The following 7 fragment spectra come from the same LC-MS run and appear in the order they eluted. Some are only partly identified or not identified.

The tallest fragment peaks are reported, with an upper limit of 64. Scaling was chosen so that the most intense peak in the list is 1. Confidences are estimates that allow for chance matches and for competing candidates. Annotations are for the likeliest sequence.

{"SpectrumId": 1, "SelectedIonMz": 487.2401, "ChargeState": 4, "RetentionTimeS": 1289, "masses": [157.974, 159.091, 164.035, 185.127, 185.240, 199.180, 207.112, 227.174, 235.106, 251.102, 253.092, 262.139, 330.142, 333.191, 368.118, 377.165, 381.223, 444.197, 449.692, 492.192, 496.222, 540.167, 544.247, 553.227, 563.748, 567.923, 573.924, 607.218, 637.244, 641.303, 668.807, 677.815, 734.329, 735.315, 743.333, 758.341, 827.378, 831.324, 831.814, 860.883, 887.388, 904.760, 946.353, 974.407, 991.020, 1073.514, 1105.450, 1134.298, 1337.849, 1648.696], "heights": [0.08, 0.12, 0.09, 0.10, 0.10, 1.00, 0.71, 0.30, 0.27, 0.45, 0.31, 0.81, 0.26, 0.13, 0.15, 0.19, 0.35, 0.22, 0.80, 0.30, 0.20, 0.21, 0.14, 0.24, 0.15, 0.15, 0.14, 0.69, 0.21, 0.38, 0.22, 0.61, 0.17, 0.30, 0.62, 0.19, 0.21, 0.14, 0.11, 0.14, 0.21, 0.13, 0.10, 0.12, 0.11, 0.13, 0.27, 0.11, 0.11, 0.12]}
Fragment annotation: [(381.223, "y3"), (1073.514, "y9"), (677.815, "y12++"), (743.333, "y13++"), (573.924, "y15+++"), (227.174, "b2"), (668.807, "y12-H2O++"), (734.329, "y13-H2O++"), (199.180, "a2")]
Top hit: LLAYMGSHGYTHAYPHK (0.90)
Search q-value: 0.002
Protein match: Flavin-binding monooxygenase (MSMEI_1992, I7FI54)
Order not fixed by the main ion series: A3-Y4, G6-H8, G9-Y14, P15-K17

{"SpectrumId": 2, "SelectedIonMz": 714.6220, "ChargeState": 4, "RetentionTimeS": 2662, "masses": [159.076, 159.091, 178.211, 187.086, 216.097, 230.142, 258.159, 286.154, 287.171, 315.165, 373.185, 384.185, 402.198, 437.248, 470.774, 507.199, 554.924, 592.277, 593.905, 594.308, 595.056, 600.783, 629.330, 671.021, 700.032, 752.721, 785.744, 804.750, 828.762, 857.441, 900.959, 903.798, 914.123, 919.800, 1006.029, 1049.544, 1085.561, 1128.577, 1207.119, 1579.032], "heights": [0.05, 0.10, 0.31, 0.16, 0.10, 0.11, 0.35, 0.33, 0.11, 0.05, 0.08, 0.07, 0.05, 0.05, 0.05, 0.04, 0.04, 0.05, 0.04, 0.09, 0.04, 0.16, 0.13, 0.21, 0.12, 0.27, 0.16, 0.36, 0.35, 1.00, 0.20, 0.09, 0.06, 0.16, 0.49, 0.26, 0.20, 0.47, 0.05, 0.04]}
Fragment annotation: [(230.142, "y4++"), (594.308, "y11++"), (900.959, "y17++"), (1006.029, "y19++"), (671.021, "y19+++"), (1049.544, "y20++"), (700.032, "y20+++"), (1128.577, "y22++"), (752.721, "y22+++"), (785.744, "y23+++"), (804.750, "y24+++"), (857.441, "y26+++"), (286.154, "b2"), (373.185, "b3"), (258.159, "a2"), (159.076, "int SA"), (216.097, "int QS"), (315.165, "int SAGV"), (159.091, "imm W")]
Top hit: VWSAGVSASPLGKDLAEQSGVELDRAGR (0.90)
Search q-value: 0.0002
Protein match: NADH:ubiquinone reductase (non-electrogenic) (ndh, A0QYD6)
Order not fixed by the main ion series: V1-W2, S7-A8, P10-L11, G12-E17, Q18-D24, R25-R28

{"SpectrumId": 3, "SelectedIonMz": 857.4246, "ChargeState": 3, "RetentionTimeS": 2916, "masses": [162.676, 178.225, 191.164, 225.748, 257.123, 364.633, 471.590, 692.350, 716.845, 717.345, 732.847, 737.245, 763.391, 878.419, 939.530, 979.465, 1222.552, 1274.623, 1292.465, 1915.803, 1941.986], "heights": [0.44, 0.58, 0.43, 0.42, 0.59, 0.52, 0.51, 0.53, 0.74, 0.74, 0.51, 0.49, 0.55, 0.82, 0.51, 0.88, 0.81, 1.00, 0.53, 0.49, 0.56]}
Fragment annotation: [(692.350, "y6"), (763.391, "y7"), (878.419, "y8"), (979.465, "y9"), (1222.552, "y12"), (716.845, "y14++"), (257.123, "b3"), (717.345, "y14++ iso1")]
Top hit: GAQIELSAAPAEPLGDATDASETISR (0.90)
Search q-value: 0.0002
Protein match: Acyl-CoA dehydrogenase domain protein (MSMEG_6512, A0R6D7)
Order not fixed by the main ion series: G1-Q3, I4-E12, P13-L14, G15-A17, S21-R26

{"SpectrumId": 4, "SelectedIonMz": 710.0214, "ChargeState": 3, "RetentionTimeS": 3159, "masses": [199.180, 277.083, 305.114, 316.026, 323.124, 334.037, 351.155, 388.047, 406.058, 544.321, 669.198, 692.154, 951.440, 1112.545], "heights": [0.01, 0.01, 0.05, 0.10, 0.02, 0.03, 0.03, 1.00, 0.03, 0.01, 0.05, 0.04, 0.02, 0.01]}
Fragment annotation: [(1112.545, "y10"), (951.440, "y18++"), (199.180, "a2")]
Top hit: LISSDC(+57.02)VAAVFGGWTSSSRK (0.60)

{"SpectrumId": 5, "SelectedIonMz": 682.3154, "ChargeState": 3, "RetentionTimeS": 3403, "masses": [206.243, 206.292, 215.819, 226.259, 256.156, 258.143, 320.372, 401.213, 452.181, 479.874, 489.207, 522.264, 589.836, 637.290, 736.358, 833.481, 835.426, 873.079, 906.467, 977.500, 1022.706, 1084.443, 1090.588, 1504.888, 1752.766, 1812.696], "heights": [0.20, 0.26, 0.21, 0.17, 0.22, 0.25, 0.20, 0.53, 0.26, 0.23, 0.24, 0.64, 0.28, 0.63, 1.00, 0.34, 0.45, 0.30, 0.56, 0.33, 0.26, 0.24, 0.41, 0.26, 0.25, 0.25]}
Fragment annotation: [(522.264, "y4"), (637.290, "y5"), (736.358, "y6"), (835.426, "y7"), (906.467, "y8"), (977.500, "y9"), (258.143, "b3"), (489.207, "b5")]
Top hit: SAVAC(+57.02)DYETAAAVVDFAER (0.90)
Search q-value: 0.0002
Protein match: Short-chain dehydrogenase/reductase SDR (MSMEI_6381, I7GB26)
Order not fixed by the main ion series: S1-V3, A4-C5, D6-A10, F16-R19

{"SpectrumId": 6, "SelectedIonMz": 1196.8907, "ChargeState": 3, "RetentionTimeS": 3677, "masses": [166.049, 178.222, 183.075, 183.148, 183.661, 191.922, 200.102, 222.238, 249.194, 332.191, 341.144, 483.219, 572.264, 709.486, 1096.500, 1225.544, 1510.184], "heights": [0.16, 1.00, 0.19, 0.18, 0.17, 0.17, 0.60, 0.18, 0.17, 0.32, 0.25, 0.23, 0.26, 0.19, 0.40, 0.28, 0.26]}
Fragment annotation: [(332.191, "y3"), (1096.500, "y9"), (1225.544, "y10"), (200.102, "b2"), (572.264, "b6"), (183.075, "b2-NH3"), (483.219, "b5-H2O")]
Top hit: AQETAAPIAESHGLSIDTDDDLIESWNTFEGQK (0.60)

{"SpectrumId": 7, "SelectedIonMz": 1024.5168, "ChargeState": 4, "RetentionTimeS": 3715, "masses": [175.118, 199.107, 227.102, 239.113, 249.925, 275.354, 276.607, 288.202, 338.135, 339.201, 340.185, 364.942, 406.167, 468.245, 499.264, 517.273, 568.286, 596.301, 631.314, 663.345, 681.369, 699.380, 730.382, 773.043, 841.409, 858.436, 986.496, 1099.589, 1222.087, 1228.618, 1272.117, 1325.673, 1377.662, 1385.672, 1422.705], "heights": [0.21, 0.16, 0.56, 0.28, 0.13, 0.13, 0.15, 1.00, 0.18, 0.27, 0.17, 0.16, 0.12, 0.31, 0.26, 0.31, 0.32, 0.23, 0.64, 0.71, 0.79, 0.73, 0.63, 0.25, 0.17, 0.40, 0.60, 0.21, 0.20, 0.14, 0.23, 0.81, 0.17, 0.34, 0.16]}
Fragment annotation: [(175.118, "y1"), (288.202, "y2"), (517.273, "y5"), (631.314, "y6"), (730.382, "y7"), (858.436, "y8"), (986.496, "y9"), (1099.589, "y10"), (1228.618, "y11"), (1325.673, "y12"), (663.345, "y12++"), (239.113, "b2"), (499.264, "b4"), (699.380, "b6"), (1222.087, "b21++"), (1385.672, "b24++"), (841.409, "y8-NH3"), (1377.662, "y24-NH3++"), (568.286, "b5-H2O"), (681.369, "b6-H2O"), (596.301, "b11-H2O++"), (199.107, "int EP-CO"), (227.102, "int EP"), (339.201, "int PLQ"), (340.185, "int PEL"), (406.167, "int NYQ"), (468.245, "int PELQ")]
Top hit: HTFISIPLQGDDDDEILKNYQVVEPELQQVNGGDIR (0.90)
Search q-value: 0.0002
Protein match: Trehalose monomycolate exporter MmpL3 (mmpL3, A0QP27)
Order not fixed by the main ion series: H1-T2, F3-I4, S5-I6, P7-Q21, V22-E24, G32-D34

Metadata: Taxon: Mycolicibacterium smegmatis. Digestion protease: trypsin. Mass spectrometer Orbitrap Fusion Lumos, fragmentation HCD.